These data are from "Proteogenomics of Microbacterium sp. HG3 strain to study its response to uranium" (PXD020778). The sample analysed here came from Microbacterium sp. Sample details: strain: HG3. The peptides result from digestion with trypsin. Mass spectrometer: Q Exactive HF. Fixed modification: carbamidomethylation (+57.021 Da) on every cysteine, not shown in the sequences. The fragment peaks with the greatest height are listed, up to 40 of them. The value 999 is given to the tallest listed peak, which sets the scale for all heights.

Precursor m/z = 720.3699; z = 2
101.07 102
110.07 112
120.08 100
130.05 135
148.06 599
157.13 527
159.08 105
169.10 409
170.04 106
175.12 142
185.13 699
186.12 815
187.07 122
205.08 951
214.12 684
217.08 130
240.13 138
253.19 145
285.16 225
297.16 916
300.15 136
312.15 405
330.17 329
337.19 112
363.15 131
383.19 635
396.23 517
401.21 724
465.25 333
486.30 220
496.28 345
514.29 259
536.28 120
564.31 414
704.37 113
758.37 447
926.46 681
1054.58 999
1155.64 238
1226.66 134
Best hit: ALDTLPAPAQVSAGE, probability 99%
Modifications: none | Formula: C62H102N16O23 | Calculated mass: 1438.7304 Da | Share of listed intensity explained: 73% | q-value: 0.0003 | Order not shown by the fragments: A1-L2, P6-A7, P8-V11, S12-A13
Peak labels: 148.06 y1 +E, 205.08 y2 +G, 363.15 y4 +SA, 758.37 y8, 926.46 y10 +PA, 185.13 b2 +AL, 300.15 b3 +D, 401.21 b4 +T, 514.29 b5 +L, 130.05 y1-H2O, 187.07 y2-H2O, 383.19 b4-H2O, 496.28 b5-H2O, 157.13 a2, 486.30 a5, 159.08 SA internal, 169.10 PA internal, 217.08 DT internal, 240.13 APA internal, 297.16 PAQ internal, 312.15 LDT-H2O internal, 330.17 LDT internal, 337.19 PAPA internal, 396.23 PAQV internal, 465.25 PAPAQ internal, 564.31 PAPAQV internal, 101.07 imm(Q)